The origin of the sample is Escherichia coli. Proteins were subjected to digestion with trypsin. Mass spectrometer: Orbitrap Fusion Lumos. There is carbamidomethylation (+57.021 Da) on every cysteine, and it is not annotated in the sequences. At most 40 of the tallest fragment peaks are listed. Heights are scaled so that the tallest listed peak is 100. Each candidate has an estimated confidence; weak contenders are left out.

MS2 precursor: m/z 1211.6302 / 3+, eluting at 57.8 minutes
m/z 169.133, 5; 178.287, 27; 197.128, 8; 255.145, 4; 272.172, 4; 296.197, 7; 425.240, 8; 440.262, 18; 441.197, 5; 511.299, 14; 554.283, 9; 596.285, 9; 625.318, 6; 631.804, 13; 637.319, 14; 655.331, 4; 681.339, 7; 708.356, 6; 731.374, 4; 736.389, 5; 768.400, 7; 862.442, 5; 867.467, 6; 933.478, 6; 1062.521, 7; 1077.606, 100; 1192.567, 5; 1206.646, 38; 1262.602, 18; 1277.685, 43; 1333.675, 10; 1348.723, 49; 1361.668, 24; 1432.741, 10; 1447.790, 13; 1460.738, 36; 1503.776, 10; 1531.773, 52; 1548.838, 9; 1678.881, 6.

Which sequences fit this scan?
{"VRYEQSVAEEAVVAPVVEETVAAEPIVQEAPAPR": "99%"}

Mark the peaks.
y2+ at 272.172, y4+ at 440.262, y5+ at 511.299, y7+ at 768.400, y8+ at 867.467, y10+ at 1077.606, y11+ at 1206.646, y12+ at 1277.685, y13+ at 1348.723, y14+ at 1447.790, y15+ at 1548.838, b7+ at 862.442, b8+ at 933.478, b9+ at 1062.521, b10++ at 596.285, b11+ at 1262.602, b11++ at 631.804, b12+ at 1361.668, b12++ at 681.339, b13+ at 1460.738, b14+ at 1531.773, y2-NH3+ at 255.145, a12+ at 1333.675, a13+ at 1432.741, a14+ at 1503.776, internal-PV-CO at 169.133, internal-PV at 197.128, internal-PVV at 296.197, internal-PVVE at 425.240, internal-PVVEE at 554.283, internal-PVVEET at 655.331

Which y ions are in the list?
y2, y4, y5, y7, y8, y10, y11, y12, y13, y14 and y15.